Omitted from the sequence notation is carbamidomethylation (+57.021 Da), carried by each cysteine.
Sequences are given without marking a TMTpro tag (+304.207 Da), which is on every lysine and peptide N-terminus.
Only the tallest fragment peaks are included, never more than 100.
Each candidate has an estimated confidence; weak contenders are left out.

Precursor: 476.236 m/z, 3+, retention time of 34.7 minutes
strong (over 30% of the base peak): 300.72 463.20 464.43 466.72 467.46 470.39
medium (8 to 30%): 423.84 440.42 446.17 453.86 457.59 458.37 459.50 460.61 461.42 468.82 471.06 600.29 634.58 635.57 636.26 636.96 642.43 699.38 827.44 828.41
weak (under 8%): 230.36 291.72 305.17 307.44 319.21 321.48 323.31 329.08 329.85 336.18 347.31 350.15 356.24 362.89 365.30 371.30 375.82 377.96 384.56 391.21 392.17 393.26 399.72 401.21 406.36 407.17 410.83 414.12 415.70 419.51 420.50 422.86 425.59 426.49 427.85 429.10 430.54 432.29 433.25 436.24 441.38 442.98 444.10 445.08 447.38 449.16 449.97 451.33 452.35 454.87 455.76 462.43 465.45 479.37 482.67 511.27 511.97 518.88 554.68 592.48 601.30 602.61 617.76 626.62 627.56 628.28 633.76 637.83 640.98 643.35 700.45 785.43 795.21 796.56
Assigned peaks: 300.72 (y6++), 319.21 (y3+), 392.17 (b1+), 446.17 (y5-NH3+), 451.33 (a2+), 463.20 (y5+), 470.39 (prec-H2O+++), 479.37 (b2+), 600.29 (y6+), 601.30 (y6+ isotope), 642.43 (b3+), 643.35 (b3+ isotope), 699.38 (b4+), 700.45 (b4+ isotope), 785.43 (y8+), 827.44 (b5+), 828.41 (b5+ isotope)
ID: SSYGQHGSGSR (0.99)
Mods: only the fixed ones; Elemental formula: C52[13C]7H92N18[15N]2O21; Explained intensity: 35%; Bonds covered: 7 of 10; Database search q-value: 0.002; Source protein: Hornerin (HRNR, Q86YZ3); Protein's organism: Homo sapiens; Measured neutral mass: 1425.686 Da; Peptide ends: one end was not made by the enzyme; Order taken from the database: G7-S8, G9-R11

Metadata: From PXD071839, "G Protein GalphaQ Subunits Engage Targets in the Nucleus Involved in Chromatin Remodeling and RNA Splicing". The sample was taken from Homo sapiens. Conditions of this sample: strain: HEK293A; material: cells; extract: streptavidin pulldown of biotinylated proteins; multiplexed conditions: Galphaq(Q209L)-TurboID, Galphaq(wild type)-TurboID, TurboID-CaaX control. The digestion used trypsin. Fragmentation was carried out by CID, with Orbitrap Fusion as the instrument. Fragment tolerance: 0.5 m/z.